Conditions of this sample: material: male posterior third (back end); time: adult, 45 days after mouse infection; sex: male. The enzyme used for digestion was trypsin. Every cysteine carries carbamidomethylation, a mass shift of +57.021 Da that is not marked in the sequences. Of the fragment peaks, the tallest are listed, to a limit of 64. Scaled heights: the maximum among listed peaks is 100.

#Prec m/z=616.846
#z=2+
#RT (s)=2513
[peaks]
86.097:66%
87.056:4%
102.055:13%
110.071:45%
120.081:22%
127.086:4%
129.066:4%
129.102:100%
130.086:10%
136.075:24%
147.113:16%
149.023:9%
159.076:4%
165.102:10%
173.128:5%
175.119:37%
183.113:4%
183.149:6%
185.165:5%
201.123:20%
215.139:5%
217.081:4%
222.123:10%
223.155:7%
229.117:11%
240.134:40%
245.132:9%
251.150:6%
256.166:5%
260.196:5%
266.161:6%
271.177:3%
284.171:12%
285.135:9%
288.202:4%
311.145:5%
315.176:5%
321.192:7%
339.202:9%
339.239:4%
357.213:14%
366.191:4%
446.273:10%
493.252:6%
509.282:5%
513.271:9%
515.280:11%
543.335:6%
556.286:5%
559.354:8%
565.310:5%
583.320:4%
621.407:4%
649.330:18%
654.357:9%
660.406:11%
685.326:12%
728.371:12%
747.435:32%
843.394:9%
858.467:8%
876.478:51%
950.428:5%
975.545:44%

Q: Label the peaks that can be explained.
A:
* 175.12 = y1
* 288.20 = y2
* 446.27 = y4
* 559.35 = y5
* 660.41 = y6
* 747.44 = y7
* 876.48 = y8
* 975.55 = y9
* 357.21 = b3
* 271.18 = y2-17
* 858.47 = y8-18
* 240.13 = b2-18
* 339.20 = b3-18
* 102.06 = a1
* 159.08 = SA internal
* 173.13 = IS-28 internal
* 183.11 = IS-18 internal
* 201.12 = IS internal
* 215.14 = TI internal
* 217.08 = ES internal
* 229.12 = VE internal
* 86.10 = L/I immonium

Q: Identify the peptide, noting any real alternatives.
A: EKVESTISAIR (prob. 0.99)